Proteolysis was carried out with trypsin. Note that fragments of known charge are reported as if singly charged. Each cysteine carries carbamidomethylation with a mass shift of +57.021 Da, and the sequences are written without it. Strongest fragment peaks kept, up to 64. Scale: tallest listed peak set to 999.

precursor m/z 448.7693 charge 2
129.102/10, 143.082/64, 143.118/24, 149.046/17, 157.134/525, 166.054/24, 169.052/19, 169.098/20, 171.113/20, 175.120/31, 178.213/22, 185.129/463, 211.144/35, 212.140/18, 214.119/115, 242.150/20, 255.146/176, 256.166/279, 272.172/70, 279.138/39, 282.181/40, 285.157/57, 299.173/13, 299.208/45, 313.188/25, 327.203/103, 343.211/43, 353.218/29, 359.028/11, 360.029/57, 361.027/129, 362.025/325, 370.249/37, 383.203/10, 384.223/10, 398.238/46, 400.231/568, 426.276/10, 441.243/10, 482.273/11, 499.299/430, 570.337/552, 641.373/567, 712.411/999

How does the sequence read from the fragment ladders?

Charge 2+ and m/z 448.7693 put the neutral mass of the precursor at 895.524 Da.

y series, read from the C-terminus, beginning at water plus a proton (19.018):
y1 175.120: +156.102 = R
y2 272.172: +97.052 = P
y3 343.211: +71.039 = A
y4 400.231: +57.020 = G
y5 499.299: +99.068 = V
y6 570.337: +71.038 = A
y7 641.373: +71.036 = A
y8 712.411: +71.038 = A
From the final y ion to the whole peptide (MH+): 184.12 = a gap (could be A + L/I, in either order)

b ladder (N-terminus first), start = proton (1.007):
b2 185.129: +184.122 = a gap (could be A + L/I, in either order)
b3 256.166: +71.037 = A
b4 327.203: +71.037 = A
b5 398.238: +71.035 = A

That gives {184.122}AAAVGAPR; these steps do not settle the rest.

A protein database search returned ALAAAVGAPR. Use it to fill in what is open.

- AL: calculated 184.121, observed 184.122
Calculated mass 895.524 Da; observed 895.524 Da.

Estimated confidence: confident
Peak assignments: 143.082 [internal AA]; 143.118 [internal AV-CO]; 157.134 [a2]; 169.098 [internal AP]; 171.113 [internal AV]; 175.120 [y1]; 185.129 [b2]; 214.119 [internal AAA]; 242.150 [internal AAV]; 255.146 [y2-NH3]; 256.166 [b3]; 272.172 [y2]; 299.173 [internal AAVG]; 299.208 [a4]; 313.188 [internal AAAV]; 327.203 [b4]; 343.211 [y3]; 383.203 [y4-NH3]; 398.238 [b5]; 400.231 [y4]; 482.273 [y5-NH3]; 499.299 [y5]; 570.337 [y6]; 641.373 [y7]; 712.411 [y8]